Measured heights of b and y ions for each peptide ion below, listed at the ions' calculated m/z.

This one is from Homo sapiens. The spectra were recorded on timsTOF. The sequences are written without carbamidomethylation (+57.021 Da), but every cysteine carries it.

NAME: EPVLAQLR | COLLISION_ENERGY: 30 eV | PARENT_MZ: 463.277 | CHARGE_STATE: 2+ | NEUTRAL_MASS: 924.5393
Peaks
288.203: 1086 [y2], 416.262: 2090 [y3], 487.299: 10000 [y4], 600.383: 5615 [y5], 699.451: 7153 [y6], 796.504: 1824 [y7]

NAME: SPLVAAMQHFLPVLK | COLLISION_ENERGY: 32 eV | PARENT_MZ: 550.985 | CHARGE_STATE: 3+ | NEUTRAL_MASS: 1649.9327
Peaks
456.318: 8379 [y4], 569.402: 6094 [y5], 627.855: 5142 [y11++], 677.389: 10000 [y12++], 716.471: 3523 [y6], 853.529: 5620 [y7]

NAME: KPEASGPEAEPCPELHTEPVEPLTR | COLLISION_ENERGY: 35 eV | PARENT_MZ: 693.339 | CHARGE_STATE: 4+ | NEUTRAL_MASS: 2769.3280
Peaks
334.174: 7632 [b7++], 486.303: 6182 [y4], 513.267: 4351 [b5], 570.288: 5039 [b6], 589.812: 1680 [y10++], 615.346: 2825 [y5], 667.341: 2290 [b7], 710.875: 7402 [y12++], 740.325: 3894 [b14++], 759.402: 10000 [y13++]
796.384: 3054 [b8], 811.467: 5112 [y7], 839.417: 4656 [y14++], 865.396: 3740 [b16++], 867.421: 3970 [b9], 887.943: 4351 [y15++], 940.510: 6948 [y8], 996.463: 6719 [b10], 1178.616: 2976 [y10]

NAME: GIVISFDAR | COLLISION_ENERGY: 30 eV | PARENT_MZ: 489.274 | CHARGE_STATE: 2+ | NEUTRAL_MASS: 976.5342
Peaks
246.156: 5576 [y2], 270.181: 5439 [b3], 361.183: 2581 [y3], 508.251: 968 [y4], 595.283: 10000 [y5], 708.367: 9033 [y6], 807.436: 2305 [y7]

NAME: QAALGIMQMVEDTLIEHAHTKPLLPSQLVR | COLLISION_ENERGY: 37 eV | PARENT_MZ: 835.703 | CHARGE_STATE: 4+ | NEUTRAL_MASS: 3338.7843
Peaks
350.211: 3503 [y6++], 384.224: 5640 [b4], 441.246: 5469 [b5], 554.330: 5557 [b6], 685.370: 3076 [b7], 699.415: 1025 [y6], 813.429: 2478 [b8], 920.034: 5386 [y16++], 944.469: 769 [b9], 976.576: 6069 [y17++]
1022.636: 8032 [y9], 1027.099: 10000 [y18++], 1045.014: 4102 [b19++], 1149.134: 6494 [y20++], 1150.731: 4529 [y10], 1328.218: 5898 [y23++]

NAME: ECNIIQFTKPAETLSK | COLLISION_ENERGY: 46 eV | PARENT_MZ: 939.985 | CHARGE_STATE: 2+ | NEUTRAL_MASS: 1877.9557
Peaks
404.123: 10000 [b3], 517.208: 6499 [b4], 630.292: 6377 [b5], 745.409: 8252 [y7], 758.350: 3501 [b6], 873.504: 9248 [y8], 974.552: 7124 [y9], 1121.620: 2876 [y10], 1249.679: 3000 [y11]

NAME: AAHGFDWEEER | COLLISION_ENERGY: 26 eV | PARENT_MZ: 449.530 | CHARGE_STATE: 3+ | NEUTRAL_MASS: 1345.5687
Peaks
280.140: 7397 [b3], 304.162: 3767 [y2], 337.162: 7876 [b4], 433.204: 6025 [y3], 484.230: 2123 [b5], 562.247: 9453 [y4], 599.257: 10000 [b6], 748.326: 5137 [y5], 785.337: 6509 [b7], 863.353: 1713 [y6]
914.379: 2054 [b8], 1010.421: 3152 [y7]

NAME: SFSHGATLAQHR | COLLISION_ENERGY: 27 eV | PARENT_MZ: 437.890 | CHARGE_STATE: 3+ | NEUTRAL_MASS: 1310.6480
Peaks
312.178: 9365 [y2], 427.236: 6689 [y8++], 440.236: 4436 [y3], 459.199: 3240 [b4], 495.765: 6270 [y9++], 511.274: 10000 [y4], 516.220: 5210 [b5], 587.257: 3381 [b6], 624.358: 3872 [y5], 688.305: 9438 [b7]
725.405: 3943 [y6], 796.442: 3311 [y7], 801.389: 8662 [b8], 853.464: 2747 [y8], 872.426: 4297 [b9], 1000.485: 2676 [b10], 1077.555: 4084 [y10]